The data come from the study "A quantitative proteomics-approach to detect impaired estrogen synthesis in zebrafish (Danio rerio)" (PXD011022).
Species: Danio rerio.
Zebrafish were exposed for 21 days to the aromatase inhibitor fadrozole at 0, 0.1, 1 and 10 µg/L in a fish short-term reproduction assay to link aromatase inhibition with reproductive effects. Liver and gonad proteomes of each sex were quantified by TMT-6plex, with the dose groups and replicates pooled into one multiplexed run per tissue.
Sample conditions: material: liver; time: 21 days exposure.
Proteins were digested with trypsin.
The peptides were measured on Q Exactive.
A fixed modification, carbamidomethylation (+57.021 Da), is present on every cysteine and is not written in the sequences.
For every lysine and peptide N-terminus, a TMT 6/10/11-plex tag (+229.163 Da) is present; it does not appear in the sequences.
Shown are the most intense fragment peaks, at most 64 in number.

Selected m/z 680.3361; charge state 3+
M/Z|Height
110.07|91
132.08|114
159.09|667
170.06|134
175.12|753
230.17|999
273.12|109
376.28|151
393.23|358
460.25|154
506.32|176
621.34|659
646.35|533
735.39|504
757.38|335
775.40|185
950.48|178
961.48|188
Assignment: YLDNTNQWESVGIDR [confident]
Modified residues: only the fixed ones; Molecular formula: C86[13C]4H136N23[15N]O30; Calculated mass: 2037.9959 Da; Mass error: -4.6 ppm; Matched intensity: 92%; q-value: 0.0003; Protein match: Complement C3a, tandem duplicate 3 (c3a.3, F1QX13); Residues: 1018-1032; Protein's organism: Danio rerio; Observed mass: 2037.986 Da; Residues the ladder does not order: T5-N6, S10-V11, G12-D14
Assignments:
- 159.09: imm. W
- 175.12: y1
- 230.17: cleaved tag
- 273.12: y2-NH3
- 393.23: b1
- 460.25: y4
- 506.32: b2
- 621.34: b3
- 646.35: y6
- 735.39: b4
- 757.38: y7-H2O
- 775.40: y7
- 950.48: b6
- 961.48: y8